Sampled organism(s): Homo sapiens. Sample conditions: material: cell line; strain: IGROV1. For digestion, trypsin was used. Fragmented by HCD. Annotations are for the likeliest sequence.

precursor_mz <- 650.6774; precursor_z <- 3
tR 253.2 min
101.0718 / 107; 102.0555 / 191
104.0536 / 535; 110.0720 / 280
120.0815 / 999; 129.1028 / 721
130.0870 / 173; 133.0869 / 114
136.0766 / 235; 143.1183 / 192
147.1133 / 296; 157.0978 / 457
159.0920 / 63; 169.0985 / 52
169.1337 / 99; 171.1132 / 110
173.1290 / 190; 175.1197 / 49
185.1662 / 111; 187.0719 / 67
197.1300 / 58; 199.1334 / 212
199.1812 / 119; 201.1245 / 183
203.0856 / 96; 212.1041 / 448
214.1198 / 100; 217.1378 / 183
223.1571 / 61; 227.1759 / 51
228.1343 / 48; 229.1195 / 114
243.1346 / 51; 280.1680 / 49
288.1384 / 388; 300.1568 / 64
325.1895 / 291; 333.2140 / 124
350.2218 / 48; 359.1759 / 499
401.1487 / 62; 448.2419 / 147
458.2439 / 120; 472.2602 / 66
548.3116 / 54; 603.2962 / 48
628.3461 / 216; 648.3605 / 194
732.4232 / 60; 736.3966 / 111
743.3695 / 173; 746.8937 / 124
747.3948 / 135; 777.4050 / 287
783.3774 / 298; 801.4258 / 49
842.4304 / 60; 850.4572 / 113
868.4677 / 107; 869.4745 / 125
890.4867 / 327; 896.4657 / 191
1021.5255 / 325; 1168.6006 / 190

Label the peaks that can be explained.
120.08 imm. F; 129.10 a1; 104.05 imm. M; 359.18 b3; 157.10 b1; 212.10 internal PN; 288.14 b2; 890.49 y8; 1021.53 y9; 147.11 y1; 325.19 internal PNL; 777.41 y7; 648.36 y6; 143.12 internal AV-28; 102.06 imm. E; 173.13 internal TV-28; 1168.60 y10; 201.12 internal TV; 130.09 y1-17; 448.24 y4; 747.39 y13^2+ iso1; 333.21 y3; 746.89 y13^2+; 458.24 b4; 171.11 internal AV; 169.13 internal VP-28; 203.09 internal MA; 472.26 internal PNLF; 197.13 internal VP; 243.13 internal LE; 603.30 internal PNLFM; 228.13 internal NL

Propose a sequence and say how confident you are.
[+43.0058]-LMAVPNLFMLETVDSVK, probability 0.99

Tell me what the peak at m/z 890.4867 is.
At m/z 890.4867: y8, corresponding to the last 8 residues (LETVDSVK), charge 1+.

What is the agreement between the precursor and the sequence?
Calc. m/z 650.6740, error +5.2 ppm.